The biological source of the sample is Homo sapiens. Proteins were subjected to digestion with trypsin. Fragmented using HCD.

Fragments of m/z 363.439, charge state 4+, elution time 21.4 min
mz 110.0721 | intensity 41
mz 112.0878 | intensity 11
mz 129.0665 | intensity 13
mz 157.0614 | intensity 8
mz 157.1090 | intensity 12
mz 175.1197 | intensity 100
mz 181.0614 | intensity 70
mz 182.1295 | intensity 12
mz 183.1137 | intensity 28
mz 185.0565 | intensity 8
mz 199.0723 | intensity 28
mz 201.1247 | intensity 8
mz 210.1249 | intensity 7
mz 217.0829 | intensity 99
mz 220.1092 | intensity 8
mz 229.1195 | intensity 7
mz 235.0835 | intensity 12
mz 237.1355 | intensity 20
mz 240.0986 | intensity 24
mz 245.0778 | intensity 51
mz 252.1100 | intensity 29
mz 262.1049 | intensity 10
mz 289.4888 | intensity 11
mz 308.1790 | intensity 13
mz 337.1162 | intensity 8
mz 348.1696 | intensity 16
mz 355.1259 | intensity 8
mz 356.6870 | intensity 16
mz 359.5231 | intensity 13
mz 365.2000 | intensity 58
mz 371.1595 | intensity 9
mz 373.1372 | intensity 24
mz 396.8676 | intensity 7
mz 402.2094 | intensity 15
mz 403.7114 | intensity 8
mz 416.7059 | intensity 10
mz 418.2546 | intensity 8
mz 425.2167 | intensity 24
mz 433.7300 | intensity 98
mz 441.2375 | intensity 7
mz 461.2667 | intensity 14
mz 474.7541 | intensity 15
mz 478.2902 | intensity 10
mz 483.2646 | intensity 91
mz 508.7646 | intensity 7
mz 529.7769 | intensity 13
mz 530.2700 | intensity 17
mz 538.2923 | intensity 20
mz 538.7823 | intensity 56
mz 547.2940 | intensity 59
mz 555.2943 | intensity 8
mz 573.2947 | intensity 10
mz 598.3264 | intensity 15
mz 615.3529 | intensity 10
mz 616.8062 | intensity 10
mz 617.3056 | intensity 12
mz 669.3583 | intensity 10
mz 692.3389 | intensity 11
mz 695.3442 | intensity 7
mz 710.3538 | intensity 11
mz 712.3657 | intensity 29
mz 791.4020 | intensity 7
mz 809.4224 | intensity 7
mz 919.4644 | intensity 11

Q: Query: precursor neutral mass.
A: With 1.00728 as the proton mass, (m/z − 1.00728) × 4 = 1449.727 Da.

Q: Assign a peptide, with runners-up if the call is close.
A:
- IDEQVHNHFRR | almost certain, 99%

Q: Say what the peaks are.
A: 110.0721 = H immonium, 112.0878 = R-NH3 immonium, 157.1090 = y1-H2O, 175.1197 = y1, 201.1247 = a2, 217.0829 = internal-DE-CO, 229.1195 = b2, 237.1355 = internal-VH, 245.0778 = internal-DE, 252.1100 = internal-HN, 289.4888 = y6+++, 308.1790 = y4++, 355.1259 = internal-DEQ-H2O, 356.6870 = y5-NH3++, 365.2000 = y5++, 373.1372 = internal-DEQ, 425.2167 = y6-NH3++, 433.7300 = y6++, 441.2375 = internal-HFR, 461.2667 = y3-NH3, 474.7541 = y7-NH3++, 478.2902 = y3, 483.2646 = y7++, 538.7823 = y8-NH3++, 547.2940 = y8++, 598.3264 = y4-NH3, 615.3529 = y4, 712.3657 = y5-NH3

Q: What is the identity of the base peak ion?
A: Assignment for m/z 175.1197: y1, i.e. the last residue (R), charge 1+.

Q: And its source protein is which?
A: TBC1 domain family member 22B (TBC1D22B, Q9NU19), residues 387 to 397.

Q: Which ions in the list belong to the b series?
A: b2.

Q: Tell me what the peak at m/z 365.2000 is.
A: mz=365.2000; ion=y5++; description=the last 5 residues (NHFRR), charge 2+